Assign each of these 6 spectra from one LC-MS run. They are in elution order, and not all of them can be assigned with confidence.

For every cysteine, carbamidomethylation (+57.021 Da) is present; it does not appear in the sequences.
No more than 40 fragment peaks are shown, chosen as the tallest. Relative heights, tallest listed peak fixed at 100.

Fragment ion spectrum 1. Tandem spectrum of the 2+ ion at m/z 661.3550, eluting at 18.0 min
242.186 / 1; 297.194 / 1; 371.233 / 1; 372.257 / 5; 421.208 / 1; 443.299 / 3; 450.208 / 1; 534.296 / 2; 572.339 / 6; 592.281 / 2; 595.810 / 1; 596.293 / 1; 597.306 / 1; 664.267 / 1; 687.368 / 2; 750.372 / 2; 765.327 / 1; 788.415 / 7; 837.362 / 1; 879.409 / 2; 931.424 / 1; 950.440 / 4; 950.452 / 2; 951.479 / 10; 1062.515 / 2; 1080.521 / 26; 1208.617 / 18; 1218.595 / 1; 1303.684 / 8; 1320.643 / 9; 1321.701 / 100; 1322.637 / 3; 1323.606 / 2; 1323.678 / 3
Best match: LKQ[+0.9840]YTDEAPKK
Estimated confidence: confident
Alternative assignments: none
Error: +2.2 ppm | From protein: OmpH family outer membrane protein (D1631_04805, A0A3M7LE65)
Assignments: y3 +PKK (372.257), y4 +A (443.299), y5 +E (572.339), y6 +D (687.368), y7 +T (788.415), y8 +Y (951.479), y9 +Q[+0.9840] (1080.521), y10 +K (1208.617), b2 +LK (242.186), b3 +Q[+0.9840] (371.233), b4 +Y (534.296), b6 +TD (750.372), b7 +E (879.409), b8 +A (950.452), y9-H2O (1062.515), y10-H2O++ (595.810), y10-NH3++ (596.293), prec (1321.701), int. APK (297.194), int. KQ[+0.9840]Y (421.208)

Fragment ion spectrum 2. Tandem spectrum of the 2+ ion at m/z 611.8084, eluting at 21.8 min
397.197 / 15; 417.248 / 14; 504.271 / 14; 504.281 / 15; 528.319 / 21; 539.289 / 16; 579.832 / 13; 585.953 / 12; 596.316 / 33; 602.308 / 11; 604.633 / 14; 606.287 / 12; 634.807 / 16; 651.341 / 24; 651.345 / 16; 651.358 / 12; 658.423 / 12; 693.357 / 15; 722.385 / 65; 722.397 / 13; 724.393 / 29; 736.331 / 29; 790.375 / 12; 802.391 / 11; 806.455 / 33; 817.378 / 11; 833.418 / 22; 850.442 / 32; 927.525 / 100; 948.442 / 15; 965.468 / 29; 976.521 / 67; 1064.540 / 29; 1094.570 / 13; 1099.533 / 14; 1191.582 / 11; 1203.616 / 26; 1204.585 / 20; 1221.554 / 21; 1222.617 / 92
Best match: GTVN[+0.9840]QAFDGKGK
Estimated confidence: fairly confident
Alternative assignments: none
Error: +2.7 ppm
Assignments: y5 (504.281), y6 +F (651.345), y7 +A (722.385), y8 +Q (850.442), y9 +N[+0.9840] (965.468), y10 +V (1064.540), y8-NH3 (833.418), y9-NH3 (948.442)

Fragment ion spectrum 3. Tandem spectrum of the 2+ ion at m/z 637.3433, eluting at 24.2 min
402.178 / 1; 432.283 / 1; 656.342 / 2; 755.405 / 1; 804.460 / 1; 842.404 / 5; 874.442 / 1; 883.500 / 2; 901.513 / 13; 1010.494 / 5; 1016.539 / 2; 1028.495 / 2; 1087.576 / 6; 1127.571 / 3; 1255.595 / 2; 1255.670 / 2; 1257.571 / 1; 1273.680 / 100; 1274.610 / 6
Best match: SVADPTRN[+0.9840]VSVK
Estimated confidence: fairly confident
Alternative assignments: none
Error: +3.7 ppm
Assignments: y4 (432.283), y7 +TRN[+0.9840] (804.460), y8 +P (901.513), y9 +D (1016.539), y10 +A (1087.576), b8 (842.404), b10 +VS (1028.495), b11 +V (1127.571), y8-H2O (883.500), b10-H2O (1010.494), prec (1273.680), int. PTRN[+0.9840]VS (656.342)

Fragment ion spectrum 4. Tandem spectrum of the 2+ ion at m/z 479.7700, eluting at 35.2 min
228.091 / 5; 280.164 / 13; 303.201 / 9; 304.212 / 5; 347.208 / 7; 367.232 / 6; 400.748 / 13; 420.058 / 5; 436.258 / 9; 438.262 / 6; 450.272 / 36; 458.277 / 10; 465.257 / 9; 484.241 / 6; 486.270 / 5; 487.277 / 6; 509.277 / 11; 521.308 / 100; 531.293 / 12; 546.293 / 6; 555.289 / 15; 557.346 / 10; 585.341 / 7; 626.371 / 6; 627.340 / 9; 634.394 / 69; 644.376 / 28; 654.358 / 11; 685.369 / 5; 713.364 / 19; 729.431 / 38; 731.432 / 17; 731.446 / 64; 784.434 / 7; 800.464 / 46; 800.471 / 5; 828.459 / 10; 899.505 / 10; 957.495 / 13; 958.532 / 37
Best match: SAS[-18.0106]PIAFGVK
Estimated confidence: fairly confident
Alternative assignments: none
Error: -3.0 ppm
Assignments: y3 +GVK (303.201), y4 +F (450.272), y5 +A (521.308), y6 +I (634.394), y7 +P (731.446), y8 +S[-18.0106] (800.464), y9++ +A (436.258), b6 (509.277), b8 +FG (713.364), a8 (685.369), prec (958.532), int. S[-18.0106]PI (280.164), int. PIAFG (486.270), int. PIAFGV (585.341)

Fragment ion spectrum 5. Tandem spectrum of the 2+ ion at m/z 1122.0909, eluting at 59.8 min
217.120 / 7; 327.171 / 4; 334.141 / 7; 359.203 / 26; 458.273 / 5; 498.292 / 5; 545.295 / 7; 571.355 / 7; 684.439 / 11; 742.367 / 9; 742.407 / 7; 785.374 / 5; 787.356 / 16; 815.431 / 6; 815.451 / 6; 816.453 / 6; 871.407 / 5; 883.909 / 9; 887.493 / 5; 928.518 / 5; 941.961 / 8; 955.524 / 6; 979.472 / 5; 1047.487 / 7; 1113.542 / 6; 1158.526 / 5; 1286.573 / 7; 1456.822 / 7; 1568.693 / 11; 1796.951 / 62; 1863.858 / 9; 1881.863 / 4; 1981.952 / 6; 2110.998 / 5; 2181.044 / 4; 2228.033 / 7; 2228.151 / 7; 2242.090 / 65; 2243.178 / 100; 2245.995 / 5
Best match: AFDLPN[+0.9840]GAPYNLQ[+0.9840]GVIIVPSR
Estimated confidence: tentative
Alternative assignments: AFDLPN[+0.9840]GAPYN[+0.9840]LQGVIIVPSR - doubtful
Localization is not certain.
From protein: Uncharacterized protein (D1632_15750, A0A3M7LAF3)
Assignments (top candidate): y3 +PSR (359.203), y4 +V (458.273), y5 +I (571.355), y6 +I (684.439), y13 (1456.822), y17 (1796.951), y18++ +L (955.524), b3 +AFD (334.141), b8 (787.356), b10 +PY (1047.487), prec (2243.178)

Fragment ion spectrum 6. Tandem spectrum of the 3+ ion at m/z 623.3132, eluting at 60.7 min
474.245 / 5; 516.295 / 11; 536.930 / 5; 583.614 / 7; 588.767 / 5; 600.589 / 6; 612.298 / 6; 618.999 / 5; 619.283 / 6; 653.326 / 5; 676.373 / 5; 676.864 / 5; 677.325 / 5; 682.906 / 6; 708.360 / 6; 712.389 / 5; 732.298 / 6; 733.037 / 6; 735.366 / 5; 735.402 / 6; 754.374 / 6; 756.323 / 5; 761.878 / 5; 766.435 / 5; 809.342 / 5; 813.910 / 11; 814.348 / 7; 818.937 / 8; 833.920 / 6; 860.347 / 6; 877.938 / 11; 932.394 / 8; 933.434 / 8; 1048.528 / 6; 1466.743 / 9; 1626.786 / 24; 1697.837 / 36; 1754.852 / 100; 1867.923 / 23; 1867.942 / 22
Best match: LGACN[+0.9840]NTLKQ[+0.9840]LMEVFK
Estimated confidence: doubtful
Alternative assignments: LGACNN[+0.9840]TLKQ[+0.9840]LMEVFK - doubtful
Localization is not certain.
Assignments (top candidate): y5 (653.326), y11++ (676.373), y12 +N[+0.9840] (1466.743), y13 +C (1626.786), y13++ (813.910), y14 +A (1697.837), y15 +G (1754.852), y15++ (877.938), b7 (732.298), prec (1867.942)

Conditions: Species of origin: Chryseobacterium nematophagum. Sample conditions: material: culture supernatant (secreted proteins); time: overnight culture; extract: TCA precipitation. Enzymatic digestion was performed using trypsin. What were the spectra measured on? timsTOF HT.